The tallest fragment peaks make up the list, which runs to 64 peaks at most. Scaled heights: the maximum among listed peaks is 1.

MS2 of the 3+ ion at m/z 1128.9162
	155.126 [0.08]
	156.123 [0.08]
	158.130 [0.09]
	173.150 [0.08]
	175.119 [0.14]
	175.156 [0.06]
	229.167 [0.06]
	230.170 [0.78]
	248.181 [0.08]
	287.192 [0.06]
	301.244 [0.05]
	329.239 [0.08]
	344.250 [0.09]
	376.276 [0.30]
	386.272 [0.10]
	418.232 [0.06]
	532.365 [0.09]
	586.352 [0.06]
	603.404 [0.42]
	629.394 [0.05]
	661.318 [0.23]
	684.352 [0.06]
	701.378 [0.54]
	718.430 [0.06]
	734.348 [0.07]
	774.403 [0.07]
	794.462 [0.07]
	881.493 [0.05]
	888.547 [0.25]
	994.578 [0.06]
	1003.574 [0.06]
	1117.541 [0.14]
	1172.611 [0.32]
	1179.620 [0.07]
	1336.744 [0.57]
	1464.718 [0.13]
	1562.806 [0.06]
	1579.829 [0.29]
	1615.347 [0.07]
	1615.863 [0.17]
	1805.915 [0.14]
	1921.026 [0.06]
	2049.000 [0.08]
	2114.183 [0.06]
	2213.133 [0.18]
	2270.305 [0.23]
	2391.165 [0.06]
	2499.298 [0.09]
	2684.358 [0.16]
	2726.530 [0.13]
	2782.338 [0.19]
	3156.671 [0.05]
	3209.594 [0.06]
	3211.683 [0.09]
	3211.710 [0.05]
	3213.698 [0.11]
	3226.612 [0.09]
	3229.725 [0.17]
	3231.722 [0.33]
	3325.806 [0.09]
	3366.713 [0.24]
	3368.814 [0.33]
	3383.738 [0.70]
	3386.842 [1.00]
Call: (+229.16)-RAEDGSVIDYELIDQDARDLYDAGVK(+229.16)
Estimated probability: 0.99
Elemental formula: C141[13C]8H236N36[15N]2O51
Theoretical neutral mass: 3383.7251 Da
Error: +0.5 ppm
Backbone bonds with an ion: 13 of 25
Species: Homo sapiens
Neutral mass: 3383.727 Da
Identified fragments:
	155.126 [0.08] ?
	156.123 [0.08] ?
	158.130 [0.09] ?
	173.150 [0.08] ?
	175.119 [0.14] ?
	175.156 [0.06] ?
	229.167 [0.06] ?
	230.170 [0.78] intact tag
	248.181 [0.08] ?
	287.192 [0.06] ?
	301.244 [0.05] ?
	329.239 [0.08] ?
	344.250 [0.09] ?
	376.276 [0.30] y1
	386.272 [0.10] b1
	418.232 [0.06] ?
	532.365 [0.09] y3
	586.352 [0.06] b3
	603.404 [0.42] y4
	629.394 [0.05] ?
	661.318 [0.23] ?
	684.352 [0.06] b4-NH3
	701.378 [0.54] b4
	718.430 [0.06] y5
	734.348 [0.07] ?
	774.403 [0.07] ?
	794.462 [0.07] ?
	881.493 [0.05] y6
	888.547 [0.25] ?
	994.578 [0.06] y7
	1003.574 [0.06] ?
	1117.541 [0.14] ?
	1172.611 [0.32] b9
	1179.620 [0.07] ?
	1336.744 [0.57] y10
	1464.718 [0.13] b11
	1562.806 [0.06] y12-NH3
	1579.829 [0.29] y12
	1615.347 [0.07] ?
	1615.863 [0.17] ?
	1805.915 [0.14] b14
	1921.026 [0.06] y15
	2049.000 [0.08] b16
	2114.183 [0.06] ?
	2213.133 [0.18] y17
	2270.305 [0.23] ?
	2391.165 [0.06] b19
	2499.298 [0.09] ?
	2684.358 [0.16] y22
	2726.530 [0.13] ?
	2782.338 [0.19] b22
	3156.671 [0.05] ?
	3209.594 [0.06] ?
	3211.683 [0.09] ?
	3211.710 [0.05] ?
	3213.698 [0.11] ?
	3226.612 [0.09] ?
	3229.725 [0.17] ?
	3231.722 [0.33] ?
	3325.806 [0.09] ?
	3366.713 [0.24] ?
	3368.814 [0.33] ?
	3383.738 [0.70] ?
	3386.842 [1.00] ?

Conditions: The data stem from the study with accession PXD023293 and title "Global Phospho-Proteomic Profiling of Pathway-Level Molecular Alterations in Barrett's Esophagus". This one is from Homo sapiens. Sample details: material: esophageal biopsy; multiplexed: Barrett's esophagus, paired adjacent normal and non-Barrett's control biopsies. The proteins underwent trypsin digestion. Source instrument: Q Exactive HF-X. Peaks come from MaxQuant's processed lists, in which most multiply charged fragments are given as 1+.